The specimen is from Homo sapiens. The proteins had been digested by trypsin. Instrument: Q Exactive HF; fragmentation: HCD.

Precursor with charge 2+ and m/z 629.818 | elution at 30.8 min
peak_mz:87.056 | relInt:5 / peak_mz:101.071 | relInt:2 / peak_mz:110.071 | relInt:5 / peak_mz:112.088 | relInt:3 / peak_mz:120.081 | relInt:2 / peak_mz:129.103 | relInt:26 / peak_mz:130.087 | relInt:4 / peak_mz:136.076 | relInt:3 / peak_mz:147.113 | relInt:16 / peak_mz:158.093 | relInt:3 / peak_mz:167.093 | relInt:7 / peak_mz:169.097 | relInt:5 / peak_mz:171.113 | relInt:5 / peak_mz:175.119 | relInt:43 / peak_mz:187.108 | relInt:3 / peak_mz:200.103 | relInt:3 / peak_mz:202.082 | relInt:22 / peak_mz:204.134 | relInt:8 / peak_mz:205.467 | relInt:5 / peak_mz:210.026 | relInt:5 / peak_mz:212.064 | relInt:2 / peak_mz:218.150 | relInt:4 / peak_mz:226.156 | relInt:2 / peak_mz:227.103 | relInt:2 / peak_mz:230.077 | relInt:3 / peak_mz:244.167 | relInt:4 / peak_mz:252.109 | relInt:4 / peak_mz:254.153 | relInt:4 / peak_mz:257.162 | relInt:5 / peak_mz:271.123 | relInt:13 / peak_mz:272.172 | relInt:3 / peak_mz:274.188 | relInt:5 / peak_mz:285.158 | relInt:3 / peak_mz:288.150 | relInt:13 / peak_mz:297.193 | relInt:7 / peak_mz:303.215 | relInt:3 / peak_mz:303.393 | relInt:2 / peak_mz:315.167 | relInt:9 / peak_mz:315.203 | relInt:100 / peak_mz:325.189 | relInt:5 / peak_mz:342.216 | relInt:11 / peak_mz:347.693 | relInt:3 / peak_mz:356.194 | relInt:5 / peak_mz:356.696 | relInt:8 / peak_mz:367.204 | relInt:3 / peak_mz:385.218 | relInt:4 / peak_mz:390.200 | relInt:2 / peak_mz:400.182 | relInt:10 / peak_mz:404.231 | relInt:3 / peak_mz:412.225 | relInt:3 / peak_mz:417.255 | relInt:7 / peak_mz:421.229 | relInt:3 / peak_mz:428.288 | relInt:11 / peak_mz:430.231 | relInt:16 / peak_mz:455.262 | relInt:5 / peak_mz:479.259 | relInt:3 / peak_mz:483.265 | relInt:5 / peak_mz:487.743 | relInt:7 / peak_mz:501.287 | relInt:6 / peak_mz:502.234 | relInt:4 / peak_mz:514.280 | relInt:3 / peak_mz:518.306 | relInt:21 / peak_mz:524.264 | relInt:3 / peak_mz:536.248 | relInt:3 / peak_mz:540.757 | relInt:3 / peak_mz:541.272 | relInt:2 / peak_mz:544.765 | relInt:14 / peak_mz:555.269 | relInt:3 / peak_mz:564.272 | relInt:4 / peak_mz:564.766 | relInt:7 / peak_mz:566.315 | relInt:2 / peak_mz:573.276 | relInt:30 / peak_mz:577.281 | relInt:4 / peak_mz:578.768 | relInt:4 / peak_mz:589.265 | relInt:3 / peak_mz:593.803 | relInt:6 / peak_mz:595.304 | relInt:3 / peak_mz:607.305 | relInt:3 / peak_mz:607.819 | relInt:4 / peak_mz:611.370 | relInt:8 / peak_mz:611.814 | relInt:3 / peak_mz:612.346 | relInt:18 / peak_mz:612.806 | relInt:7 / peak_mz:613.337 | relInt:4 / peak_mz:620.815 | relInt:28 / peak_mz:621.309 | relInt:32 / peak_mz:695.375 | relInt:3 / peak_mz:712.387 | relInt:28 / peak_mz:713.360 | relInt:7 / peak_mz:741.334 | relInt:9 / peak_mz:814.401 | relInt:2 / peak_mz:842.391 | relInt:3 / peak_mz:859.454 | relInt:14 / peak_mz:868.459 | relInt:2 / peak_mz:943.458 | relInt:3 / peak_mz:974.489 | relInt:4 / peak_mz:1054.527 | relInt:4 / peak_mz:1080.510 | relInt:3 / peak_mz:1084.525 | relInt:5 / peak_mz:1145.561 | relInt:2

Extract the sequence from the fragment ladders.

The 2+ precursor at m/z 629.818 corresponds to a neutral mass of 1257.621 Da.

y series, reading in from the C-terminus, initial value water plus a proton (19.018):
y1 175.119: +156.101 = R
y2 303.215: +128.096 = K
y3 417.255: +114.040 = N
y4 518.306: +101.051 = T
y5 712.387: +194.081 = H(+57.02)
y6 859.454: +147.067 = F
y7 974.489: +115.035 = D
y9 1145.561: +171.072 = possibly G + N
Between the last y ion and the whole peptide (MH+): 113.07 = L/I

b ions, from the N-terminus, starting at a proton (1.007):
b2 171.113: +170.106 = possibly A + V, or G + L/I
b3 285.158: +114.045 = N
b4 400.182: +115.024 = D
b(n) 741.334: +341.152 = a gap, left open
b(n) 842.391: +101.057 = T
b(n) 1084.525: +242.134 = possibly E + L/I, or K + N
From: last b ion; to: whole peptide (MH+ - H2O); difference: 156.09 = R

b 171.113 plus y 1145.561 differs from the neutral mass plus two protons by 57.04 = G

Sequence matched: LGNDFH[Carbamidomethyl]TNKR (theoretical mass 1257.621 Da). Telling L from I takes more than these masses.

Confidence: 90%
Assigned peaks:
immonium N: 87.056
immonium H: 110.071
immonium R-NH3: 112.088
immonium F: 120.081
y1-NH3: 158.093
b2: 171.113
y1: 175.119
internal ND-CO: 202.082
internal ND: 230.077
a3: 257.162
b3: 285.158
y2: 303.215
y5-H2O++: 347.693
y5++: 356.696
b4: 400.182
y3: 417.255
y6-H2O++: 421.229
y6++: 430.231
y7++: 487.743
y4: 518.306
y8-NH3++: 536.248
y8++: 544.765
y9-H2O++: 564.272
y9-NH3++: 564.766
y9++: 573.276
precursor-H2O++: 620.815
precursor-NH3++: 621.309
y5: 712.387
b6: 741.334
b7: 842.391
y6: 859.454
y7: 974.489
b9: 1084.525
y9: 1145.561